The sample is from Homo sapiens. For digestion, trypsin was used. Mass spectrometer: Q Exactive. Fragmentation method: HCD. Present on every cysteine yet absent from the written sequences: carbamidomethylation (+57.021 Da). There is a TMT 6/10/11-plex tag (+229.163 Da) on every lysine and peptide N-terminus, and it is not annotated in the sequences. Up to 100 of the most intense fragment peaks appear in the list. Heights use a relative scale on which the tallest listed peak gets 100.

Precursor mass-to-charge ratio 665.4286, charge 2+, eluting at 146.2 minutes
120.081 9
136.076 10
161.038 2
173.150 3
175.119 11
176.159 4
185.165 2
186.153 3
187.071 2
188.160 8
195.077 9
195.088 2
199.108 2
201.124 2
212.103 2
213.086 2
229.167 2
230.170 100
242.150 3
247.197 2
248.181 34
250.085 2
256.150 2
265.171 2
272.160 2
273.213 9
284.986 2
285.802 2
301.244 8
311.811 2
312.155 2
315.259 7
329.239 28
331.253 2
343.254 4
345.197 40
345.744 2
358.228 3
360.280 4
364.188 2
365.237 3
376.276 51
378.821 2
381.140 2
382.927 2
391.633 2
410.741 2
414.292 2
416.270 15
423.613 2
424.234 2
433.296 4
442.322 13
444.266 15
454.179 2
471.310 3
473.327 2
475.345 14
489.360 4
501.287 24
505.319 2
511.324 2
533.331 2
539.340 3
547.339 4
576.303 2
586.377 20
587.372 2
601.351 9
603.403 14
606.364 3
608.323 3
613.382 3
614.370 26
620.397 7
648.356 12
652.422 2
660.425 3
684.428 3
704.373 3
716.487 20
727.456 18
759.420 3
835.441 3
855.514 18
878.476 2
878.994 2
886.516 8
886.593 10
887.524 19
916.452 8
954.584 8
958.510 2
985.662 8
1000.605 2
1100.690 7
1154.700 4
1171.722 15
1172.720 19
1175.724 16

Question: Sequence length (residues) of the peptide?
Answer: 8 amino acid residues.

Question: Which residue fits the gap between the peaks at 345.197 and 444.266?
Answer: Gap: 99.069 | Match: valine (V) | Residue mass: 99.068

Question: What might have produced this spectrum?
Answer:
#1 DVGILQVK [0.99]

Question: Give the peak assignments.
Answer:
  230.170 whole tag
  345.197 b1
  376.276 y1
  416.270 a2
  444.266 b2
  475.345 y2
  501.287 b3
  586.377 y3-NH3
  603.403 y3
  614.370 b4
  716.487 y4
  727.456 b5
  855.514 b6
  886.593 y6
  954.584 b7
  985.662 y7